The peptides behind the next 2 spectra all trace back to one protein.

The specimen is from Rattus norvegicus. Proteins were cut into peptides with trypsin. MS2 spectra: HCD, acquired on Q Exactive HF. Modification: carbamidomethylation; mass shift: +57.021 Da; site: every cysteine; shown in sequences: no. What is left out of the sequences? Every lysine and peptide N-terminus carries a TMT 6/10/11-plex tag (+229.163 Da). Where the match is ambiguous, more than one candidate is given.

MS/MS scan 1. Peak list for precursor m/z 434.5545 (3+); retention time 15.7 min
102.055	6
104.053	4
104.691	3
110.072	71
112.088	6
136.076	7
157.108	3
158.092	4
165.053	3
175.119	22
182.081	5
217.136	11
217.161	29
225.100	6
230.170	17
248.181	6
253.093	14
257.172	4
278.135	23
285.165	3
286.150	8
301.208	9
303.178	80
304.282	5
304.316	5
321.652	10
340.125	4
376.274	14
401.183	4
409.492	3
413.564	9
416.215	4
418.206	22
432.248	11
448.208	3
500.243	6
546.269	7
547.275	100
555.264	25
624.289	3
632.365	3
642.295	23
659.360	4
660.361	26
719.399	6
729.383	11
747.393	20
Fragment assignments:
y1 +R 175.119
y2 +Q 303.178
y3 +D 418.206
y4 +H 555.264
y4(2+) 278.135
y5 +S 642.295
y5(2+) 321.652
b1 +A 301.208
b2 +M 432.248
b3 +D 547.275
b4 +L 660.361
b5 +S 747.393
b7(2+) +HD 500.243
y1-H2O 157.108
y1-NH3 158.092
y2-H2O 285.165
y2-NH3 286.150
y3-NH3 401.183
y5-H2O 624.289
b5-H2O 729.383
a4 632.365
a5 719.399
SH internal 225.100
HD internal 253.093
SHD internal 340.125
Imm-M 104.053
Imm-H 110.072
Imm-R-NH3 112.088
cleaved tag 230.170
Sequence: AMDLSHDQR
Estimated probability: 0.99

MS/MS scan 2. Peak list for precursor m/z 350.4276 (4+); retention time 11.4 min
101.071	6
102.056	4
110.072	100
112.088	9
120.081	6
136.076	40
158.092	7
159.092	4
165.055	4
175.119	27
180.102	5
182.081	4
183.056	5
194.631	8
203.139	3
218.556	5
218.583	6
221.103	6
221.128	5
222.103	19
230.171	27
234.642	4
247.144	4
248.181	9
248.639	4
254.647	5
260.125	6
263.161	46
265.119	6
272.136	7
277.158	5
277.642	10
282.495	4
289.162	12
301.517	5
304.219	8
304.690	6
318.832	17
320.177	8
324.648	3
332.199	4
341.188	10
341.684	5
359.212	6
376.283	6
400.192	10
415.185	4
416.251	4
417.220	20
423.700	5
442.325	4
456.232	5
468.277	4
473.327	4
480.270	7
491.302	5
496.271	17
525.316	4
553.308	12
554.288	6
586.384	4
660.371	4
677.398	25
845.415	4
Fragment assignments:
y1 +R 175.119
y2 +N 289.162
y3 +Q 417.220
y4(2+) +H 277.642
y6(2+) +YE 423.700
b1 +W 416.251
b2 +H 553.308
b2(2+) 277.158
b4 +YE 845.415
y1-NH3 158.092
y2-NH3 272.136
y3-NH3 400.192
y6-NH3(2+) 415.185
a2 525.316
Imm-Q 101.071
Imm-E 102.056
Imm-H 110.072
Imm-R-NH3 112.088
Imm-Y 136.076
Imm-W 159.092
cleaved tag 230.171
Sequence: WHYEHQNR
Estimated probability: 0.99

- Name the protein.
  Neurobeachin (Nbea, A0A8I6AP41).